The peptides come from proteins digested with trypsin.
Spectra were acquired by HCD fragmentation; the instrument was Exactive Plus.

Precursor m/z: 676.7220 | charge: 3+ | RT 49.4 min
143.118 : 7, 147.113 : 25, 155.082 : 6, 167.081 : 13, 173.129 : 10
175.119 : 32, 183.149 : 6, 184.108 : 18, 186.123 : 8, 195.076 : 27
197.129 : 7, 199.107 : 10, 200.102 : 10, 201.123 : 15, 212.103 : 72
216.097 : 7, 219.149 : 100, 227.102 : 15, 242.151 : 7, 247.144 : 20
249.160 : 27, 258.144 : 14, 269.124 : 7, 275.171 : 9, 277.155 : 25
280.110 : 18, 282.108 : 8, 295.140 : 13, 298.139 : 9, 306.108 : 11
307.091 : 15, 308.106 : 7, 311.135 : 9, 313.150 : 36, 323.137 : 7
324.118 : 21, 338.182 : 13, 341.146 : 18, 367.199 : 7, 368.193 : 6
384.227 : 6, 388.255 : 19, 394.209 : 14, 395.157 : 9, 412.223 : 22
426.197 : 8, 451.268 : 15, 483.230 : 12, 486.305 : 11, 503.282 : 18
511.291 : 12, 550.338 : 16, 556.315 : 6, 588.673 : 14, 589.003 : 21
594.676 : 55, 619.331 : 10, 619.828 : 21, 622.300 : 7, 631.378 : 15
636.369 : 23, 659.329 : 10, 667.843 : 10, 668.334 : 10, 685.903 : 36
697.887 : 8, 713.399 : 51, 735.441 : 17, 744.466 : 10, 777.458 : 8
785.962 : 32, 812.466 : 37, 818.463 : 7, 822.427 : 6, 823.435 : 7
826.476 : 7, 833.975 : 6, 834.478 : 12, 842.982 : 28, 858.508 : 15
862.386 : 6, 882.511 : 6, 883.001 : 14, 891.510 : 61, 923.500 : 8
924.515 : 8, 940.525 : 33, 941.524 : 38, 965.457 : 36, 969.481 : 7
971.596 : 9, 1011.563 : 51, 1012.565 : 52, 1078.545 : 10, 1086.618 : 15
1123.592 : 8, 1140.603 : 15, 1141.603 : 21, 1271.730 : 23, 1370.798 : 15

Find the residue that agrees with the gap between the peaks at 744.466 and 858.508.
A gap of 114.042 fits asparagine (N), residue mass 114.043.

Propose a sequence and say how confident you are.
FVPNTVVGKDINLKDLQK (prob. 99%)

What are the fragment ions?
{"y1": 147.113, "a2": 219.149, "b2": 247.144, "y2-NH3": 258.144, "y2": 275.171, "internal PNT-H2O": 295.140, "internal PNT": 313.150, "y3": 388.255, "y4": 503.282, "internal PNTVV": 511.291, "y16+++": 594.676, "y5": 631.378, "y11++": 636.369, "y12++": 685.903, "y13++": 735.441, "y6": 744.466, "y14++": 785.962, "y15-H2O++": 833.975, "y15-H2O++ 13C": 834.478, "y15++": 842.982, "y7": 858.508, "y16-H2O++": 882.511, "y16-NH3++": 883.001, "y16++": 891.510, "b17++": 941.524, "y8": 971.596, "y9": 1086.618, "y11": 1271.730, "y12": 1370.798}
Further peaks fit a co-eluting peptide: NPEAQVYVLYR/2 at m/z 676.36, with y1 175.119, b2 212.103, y2 338.182, b3 341.146, y3 451.268, y4 550.338, y5 713.399, y6 812.466, y7 940.525, y8 1011.563, y9 1140.603